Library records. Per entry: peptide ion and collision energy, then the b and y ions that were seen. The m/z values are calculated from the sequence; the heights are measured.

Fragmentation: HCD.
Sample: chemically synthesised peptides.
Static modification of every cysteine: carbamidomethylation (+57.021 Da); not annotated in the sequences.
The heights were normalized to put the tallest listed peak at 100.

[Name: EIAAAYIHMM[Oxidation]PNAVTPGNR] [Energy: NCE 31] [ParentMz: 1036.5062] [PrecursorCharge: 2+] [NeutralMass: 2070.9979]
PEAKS
[175.119,11] <y1>
[314.171,11] <b3>
[385.208,15] <b4>
[443.236,56] <y4>
[456.245,15] <b5>
[544.284,45] <y5>
[619.309,42] <b6>
[670.814,38] <y12++>
[714.389,10] <y7>
[727.356,10] <y13++>
[732.393,10] <b7>
[844.406,9] <y15++>
[869.452,32] <b8>
[925.485,100] <y9>
[1000.492,27] <b9>
[1072.520,27] <y10>
[1203.561,31] <y11>
[1340.620,43] <y12>

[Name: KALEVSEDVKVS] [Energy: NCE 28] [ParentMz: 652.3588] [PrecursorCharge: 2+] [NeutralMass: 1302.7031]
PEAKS
[200.139,7] <b2>
[205.118,15] <y2>
[313.223,6] <b3>
[333.213,18] <y3>
[432.282,15] <y4>
[442.266,12] <b4>
[541.334,18] <b5>
[547.309,2] <y5>
[550.303,10] <b10++>
[599.838,100] <b11++>
[628.366,4] <b6>
[757.409,10] <b7>
[763.383,10] <y7>
[862.452,8] <y8>
[872.436,49] <b8>
[971.504,81] <b9>
[991.494,6] <y9>
[1099.599,15] <b10>
[1104.578,6] <y10>
[1175.615,8] <y11>

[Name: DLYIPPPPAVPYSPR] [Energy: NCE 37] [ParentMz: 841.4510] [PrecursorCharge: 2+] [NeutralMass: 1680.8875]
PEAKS
[175.119,3] <y1>
[229.118,57] <b2>
[272.172,3] <y2>
[359.204,2] <y3>
[392.182,35] <b3>
[443.743,15] <y8++>
[492.269,100] <y9++>
[522.267,1] <y4>
[540.795,46] <y10++>
[589.322,24] <y11++>
[619.320,46] <y5>
[718.388,6] <y6>
[789.425,8] <y7>
[886.478,38] <y8>
[983.531,53] <y9>
[1063.582,3] <b10>
[1080.584,26] <y10>
[1160.635,7] <b11>
[1177.636,100] <y11>
[1290.720,1] <y12>

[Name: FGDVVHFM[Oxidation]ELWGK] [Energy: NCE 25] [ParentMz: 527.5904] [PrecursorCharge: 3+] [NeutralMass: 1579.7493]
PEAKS
[147.113,1] <y1>
[204.134,4] <y2>
[205.097,12] <b2>
[320.124,5] <b3>
[328.164,1] <b6++>
[390.214,3] <y3>
[463.726,1] <y7++>
[503.298,1] <y4>
[532.255,10] <y8++>
[581.789,11] <y9++>
[631.324,10] <y10++>
[632.340,2] <y5>
[655.320,2] <b6>
[688.837,38] <y11++>
[717.348,100] <y12++>
[779.376,2] <y6>
[926.444,4] <y7>
[1063.503,3] <y8>

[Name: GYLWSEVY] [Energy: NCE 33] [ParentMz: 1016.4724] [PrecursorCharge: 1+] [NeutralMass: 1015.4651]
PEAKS
[182.081,17] <y1>
[221.092,79] <b2>
[281.150,17] <y2>
[334.176,100] <b3>
[520.255,46] <b4>
[607.287,19] <b5>
[736.330,23] <b6>
[835.398,17] <b7>

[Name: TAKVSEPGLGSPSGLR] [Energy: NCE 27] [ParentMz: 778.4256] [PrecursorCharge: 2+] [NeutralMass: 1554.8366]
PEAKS
[173.092,2] <b2>
[175.119,3] <y1>
[301.187,12] <b3>
[400.255,30] <b4>
[470.759,1] <b10++>
[487.287,8] <b5>
[529.309,5] <y5>
[616.341,29] <y6>
[673.363,11] <y7>
[692.383,31] <y14++>
[727.902,3] <y15++>
[770.404,1] <b8>
[786.447,2] <y8>
[843.468,4] <y9>
[883.488,4] <b9>
[940.521,100] <y10>
[1027.542,2] <b11>
[1069.564,14] <y11>
[1156.596,56] <y12>
[1255.664,29] <y13>
[1383.759,2] <y14>

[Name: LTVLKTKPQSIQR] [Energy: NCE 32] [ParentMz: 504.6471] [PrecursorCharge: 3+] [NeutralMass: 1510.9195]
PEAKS
[175.119,8] <y1>
[215.139,30] <b2>
[303.178,3] <y2>
[314.207,9] <b3>
[364.706,24] <y6++>
[416.262,3] <y3>
[427.292,2] <b4>
[428.754,15] <y7++>
[479.277,24] <y8++>
[503.294,17] <y4>
[505.324,13] <b9++>
[543.325,91] <y9++>
[599.867,100] <y10++>
[631.352,9] <y5>
[649.401,55] <y11++>
[656.434,2] <b6>
[699.925,37] <y12++>
[728.405,93] <y6>
[856.500,14] <y7>
[957.548,29] <y8>
[1085.643,5] <y9>
[1198.727,1] <y10>

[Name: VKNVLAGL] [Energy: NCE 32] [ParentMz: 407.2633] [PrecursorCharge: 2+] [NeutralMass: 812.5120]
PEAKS
[132.102,99] <y1>
[189.123,100] <y2>
[228.171,11] <b2>
[260.160,12] <y3>
[342.214,19] <b3>
[373.245,5] <y4>
[441.282,13] <b4>
[554.366,8] <b5>
[625.403,6] <b6>
[682.425,5] <b7>
[714.451,13] <y7>

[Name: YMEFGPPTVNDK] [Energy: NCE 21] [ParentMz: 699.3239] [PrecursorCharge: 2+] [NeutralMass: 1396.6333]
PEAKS
[262.140,6] <y2>
[295.111,52] <b2>
[376.183,16] <y3>
[414.217,3] <y8++>
[424.154,65] <b3>
[475.251,6] <y4>
[552.272,23] <y10++>
[571.222,26] <b4>
[617.792,10] <y11++>
[628.244,35] <b5>
[673.352,6] <y6>
[770.404,94] <y7>
[827.426,100] <y8>
[974.494,77] <y9>
[1022.465,6] <b9>
[1103.537,65] <y10>

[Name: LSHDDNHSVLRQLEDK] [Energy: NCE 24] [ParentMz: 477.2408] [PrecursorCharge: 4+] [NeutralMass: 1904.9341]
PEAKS
[147.113,17] <y1>
[201.123,17] <b2>
[262.140,17] <y2>
[446.909,50] <y11+++>
[468.232,67] <b12+++>
[523.594,17] <y13+++>
[544.309,50] <y9++>
[548.941,17] <b14+++>
[569.280,67] <y14+++>
[587.283,33] <b15+++>
[598.291,100] <y15+++>